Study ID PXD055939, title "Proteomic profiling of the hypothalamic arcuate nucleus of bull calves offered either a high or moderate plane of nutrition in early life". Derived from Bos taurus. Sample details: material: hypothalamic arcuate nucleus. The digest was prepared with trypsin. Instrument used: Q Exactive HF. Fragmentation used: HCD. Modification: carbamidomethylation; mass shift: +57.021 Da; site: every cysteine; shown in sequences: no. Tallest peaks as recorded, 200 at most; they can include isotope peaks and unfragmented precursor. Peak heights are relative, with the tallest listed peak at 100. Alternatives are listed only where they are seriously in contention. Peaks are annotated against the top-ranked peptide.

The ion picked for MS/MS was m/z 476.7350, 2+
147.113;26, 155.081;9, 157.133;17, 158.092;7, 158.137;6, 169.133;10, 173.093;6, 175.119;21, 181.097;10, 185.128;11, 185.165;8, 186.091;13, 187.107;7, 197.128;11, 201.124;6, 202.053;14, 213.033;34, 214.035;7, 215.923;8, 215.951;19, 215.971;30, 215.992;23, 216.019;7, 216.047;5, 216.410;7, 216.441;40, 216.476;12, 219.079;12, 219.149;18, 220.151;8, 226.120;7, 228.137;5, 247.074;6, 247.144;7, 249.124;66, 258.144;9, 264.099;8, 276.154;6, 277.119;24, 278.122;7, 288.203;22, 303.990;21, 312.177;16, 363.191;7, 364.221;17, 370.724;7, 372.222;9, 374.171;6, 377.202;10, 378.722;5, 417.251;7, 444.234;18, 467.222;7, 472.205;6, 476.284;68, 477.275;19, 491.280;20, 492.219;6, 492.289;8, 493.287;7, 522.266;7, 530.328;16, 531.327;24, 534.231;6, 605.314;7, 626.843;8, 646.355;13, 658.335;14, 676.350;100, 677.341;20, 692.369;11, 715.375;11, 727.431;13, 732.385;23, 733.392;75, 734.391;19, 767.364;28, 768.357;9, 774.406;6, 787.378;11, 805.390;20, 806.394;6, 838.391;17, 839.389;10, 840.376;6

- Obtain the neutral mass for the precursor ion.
  951.455 Da, the result of (m/z minus 1.00728) times 2.

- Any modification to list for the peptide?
  No modifications to list.

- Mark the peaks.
  147.11 = y1 +K, 276.15 = y2 +E, 377.20 = y3 +T, 605.31 = y5 +LD, 676.35 = y6 +A, 805.39 = y7 +E, 277.12 = b2 +FE, 258.14 = y2-H2O, 658.34 = y6-H2O, 787.38 = y7-H2O, 249.12 = a2, 278.12 = b2 isotope, 806.39 = y7 isotope

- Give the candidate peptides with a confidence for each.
  FEALDTEK
Estimated probability: 0.99
Lower-ranked matches: none close